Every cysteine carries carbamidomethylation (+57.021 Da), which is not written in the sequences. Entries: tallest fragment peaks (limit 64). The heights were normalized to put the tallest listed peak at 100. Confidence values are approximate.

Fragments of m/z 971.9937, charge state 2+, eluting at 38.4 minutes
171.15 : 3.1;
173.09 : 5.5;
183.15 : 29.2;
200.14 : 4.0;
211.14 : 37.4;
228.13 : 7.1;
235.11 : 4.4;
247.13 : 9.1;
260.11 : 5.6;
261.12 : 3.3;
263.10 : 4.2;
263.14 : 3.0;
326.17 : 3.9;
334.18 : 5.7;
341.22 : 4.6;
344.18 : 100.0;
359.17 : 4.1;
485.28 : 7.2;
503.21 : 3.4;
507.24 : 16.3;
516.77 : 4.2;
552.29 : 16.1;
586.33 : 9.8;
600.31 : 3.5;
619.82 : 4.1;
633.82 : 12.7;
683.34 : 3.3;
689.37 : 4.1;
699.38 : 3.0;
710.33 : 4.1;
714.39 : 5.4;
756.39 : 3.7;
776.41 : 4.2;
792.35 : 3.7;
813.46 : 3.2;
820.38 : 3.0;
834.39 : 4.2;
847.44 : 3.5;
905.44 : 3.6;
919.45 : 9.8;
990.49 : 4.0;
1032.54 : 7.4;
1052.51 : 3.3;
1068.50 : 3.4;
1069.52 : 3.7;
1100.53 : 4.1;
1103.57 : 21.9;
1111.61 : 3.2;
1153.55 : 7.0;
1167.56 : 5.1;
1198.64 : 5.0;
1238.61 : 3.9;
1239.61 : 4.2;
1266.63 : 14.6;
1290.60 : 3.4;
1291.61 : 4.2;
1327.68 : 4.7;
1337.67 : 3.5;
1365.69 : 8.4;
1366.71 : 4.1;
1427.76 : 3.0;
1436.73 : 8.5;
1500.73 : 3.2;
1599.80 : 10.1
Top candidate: VVGEKDQYIAYVAYPLD, firm
Modifications: none
Formula: C91H135N19O28
Calculated mass: 1941.9724 Da
Share of listed intensity explained: 65%
Backbone bonds with an ion: 9 of 16
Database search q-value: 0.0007
Ions assigned:
- a2, 171.15
- internal PL-28, 183.15
- internal PL, 211.14
- internal AY, 235.11
- y2, 247.13
- internal YP, 261.12
- internal YV, 263.14
- y3-18, 326.17
- internal AYV, 334.18
- y3, 344.18
- y4, 507.24
- b9^2, 516.77
- b10^2, 552.29
- b11^2, 633.82
- b7, 756.39
- b8, 919.45
- b9, 1032.54
- b10, 1103.57
- b11, 1266.63
- b12, 1365.69
- b13, 1436.73
- b14, 1599.80

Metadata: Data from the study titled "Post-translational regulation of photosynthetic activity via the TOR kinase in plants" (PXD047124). Taxonomy: Nicotiana benthamiana. The sample: material: leaf; treatment: AZD-8055 (TOR inhibitor); dose: 10 µM. The protease here was trypsin. MS instrument: Q Exactive | fragmentation: HCD.